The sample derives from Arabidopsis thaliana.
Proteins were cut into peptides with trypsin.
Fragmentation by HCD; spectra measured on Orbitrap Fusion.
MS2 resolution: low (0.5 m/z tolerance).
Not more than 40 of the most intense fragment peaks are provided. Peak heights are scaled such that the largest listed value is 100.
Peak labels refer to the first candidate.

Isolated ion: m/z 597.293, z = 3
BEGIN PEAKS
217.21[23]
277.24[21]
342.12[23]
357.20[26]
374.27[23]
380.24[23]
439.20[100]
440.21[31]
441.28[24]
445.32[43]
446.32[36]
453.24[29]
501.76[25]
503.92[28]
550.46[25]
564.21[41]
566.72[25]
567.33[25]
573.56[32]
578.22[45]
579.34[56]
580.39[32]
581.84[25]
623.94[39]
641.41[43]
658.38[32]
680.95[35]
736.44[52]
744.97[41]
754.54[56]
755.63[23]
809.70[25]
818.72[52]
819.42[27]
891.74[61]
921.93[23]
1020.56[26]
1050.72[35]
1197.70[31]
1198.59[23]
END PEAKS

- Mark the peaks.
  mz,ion
342.12,y2+
439.20,y3+
641.41,y5+
754.54,y6+
891.74,y7+
744.97,y12++
818.72,y13++
658.38,b6+
566.72,y9++ or b10-H2O++
440.21,y3+ isotope
755.63,y6+ isotope

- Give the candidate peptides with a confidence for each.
  GPFENLLQHLSDPWH
Assignment confidence: firm

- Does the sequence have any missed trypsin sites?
  No.